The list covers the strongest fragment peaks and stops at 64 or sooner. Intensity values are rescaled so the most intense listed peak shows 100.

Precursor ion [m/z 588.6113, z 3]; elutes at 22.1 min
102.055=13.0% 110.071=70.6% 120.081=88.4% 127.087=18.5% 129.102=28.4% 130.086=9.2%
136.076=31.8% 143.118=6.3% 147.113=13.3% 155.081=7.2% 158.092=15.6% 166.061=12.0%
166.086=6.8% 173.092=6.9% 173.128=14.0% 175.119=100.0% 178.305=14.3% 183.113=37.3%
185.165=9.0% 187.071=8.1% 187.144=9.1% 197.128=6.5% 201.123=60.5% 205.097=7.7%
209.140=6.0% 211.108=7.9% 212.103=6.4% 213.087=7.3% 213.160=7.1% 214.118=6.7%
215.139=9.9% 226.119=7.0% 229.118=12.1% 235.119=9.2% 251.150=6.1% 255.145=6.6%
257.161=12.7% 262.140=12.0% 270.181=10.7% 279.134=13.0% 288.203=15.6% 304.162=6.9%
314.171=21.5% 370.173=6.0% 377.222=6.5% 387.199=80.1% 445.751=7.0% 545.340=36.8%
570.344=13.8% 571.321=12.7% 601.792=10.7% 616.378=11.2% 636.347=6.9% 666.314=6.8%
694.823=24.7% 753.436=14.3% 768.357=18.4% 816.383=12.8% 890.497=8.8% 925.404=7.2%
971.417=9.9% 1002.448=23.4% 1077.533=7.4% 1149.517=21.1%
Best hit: EVFGETLNESRDPDR (strong)
Modifications: none; Elemental formula: C73H114N22O29; Precursor mass error: -0.1 ppm; Share of listed intensity explained: 47%; Backbone bonds with an ion: 6 of 14; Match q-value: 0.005; Source protein: Uncharacterized protein (O3P69_000916, A0AAW0UXI1); Position in protein: 269-283; Precursor neutral mass: 1762.812 Da; Order not fixed by the main ion series: E1-V2, T6-D12, P13-D14
Fragment matches:
102.055=13.0% [a1] 110.071=70.6% [n/a] 120.081=88.4% [Imm-F] 127.087=18.5% [n/a] 129.102=28.4% [n/a] 130.086=9.2% [n/a]
136.076=31.8% [n/a] 143.118=6.3% [n/a] 147.113=13.3% [n/a] 155.081=7.2% [n/a] 158.092=15.6% [y1-NH3] 166.061=12.0% [n/a]
166.086=6.8% [n/a] 173.092=6.9% [n/a] 173.128=14.0% [n/a] 175.119=100.0% [y1] 178.305=14.3% [n/a] 183.113=37.3% [n/a]
185.165=9.0% [n/a] 187.071=8.1% [internal GE] 187.144=9.1% [internal TL-CO] 197.128=6.5% [internal TL-H2O] 201.123=60.5% [a2] 205.097=7.7% [internal FG]
209.140=6.0% [n/a] 211.108=7.9% [b2-H2O] 212.103=6.4% [n/a] 213.087=7.3% [internal DP] 213.160=7.1% [n/a] 214.118=6.7% [n/a]
215.139=9.9% [internal TL] 226.119=7.0% [n/a] 229.118=12.1% [b2] 235.119=9.2% [n/a] 251.150=6.1% [n/a] 255.145=6.6% [n/a]
257.161=12.7% [n/a] 262.140=12.0% [n/a] 270.181=10.7% [n/a] 279.134=13.0% [n/a] 288.203=15.6% [n/a] 304.162=6.9% [n/a]
314.171=21.5% [n/a] 370.173=6.0% [y3-NH3] 377.222=6.5% [n/a] 387.199=80.1% [y3] 445.751=7.0% [n/a] 545.340=36.8% [n/a]
570.344=13.8% [n/a] 571.321=12.7% [n/a] 601.792=10.7% [y10^2] 616.378=11.2% [n/a] 636.347=6.9% [n/a] 666.314=6.8% [y11^2]
694.823=24.7% [y12^2] 753.436=14.3% [n/a] 768.357=18.4% [y13^2] 816.383=12.8% [n/a] 890.497=8.8% [n/a] 925.404=7.2% [n/a]
971.417=9.9% [y8-NH3] 1002.448=23.4% [b9-NH3] 1077.533=7.4% [n/a] 1149.517=21.1% [n/a]

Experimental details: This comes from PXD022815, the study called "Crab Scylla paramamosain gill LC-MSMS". The sample was taken from Scylla paramamosain. Protein cleavage by trypsin. Acquisition: HCD on Orbitrap Fusion Lumos.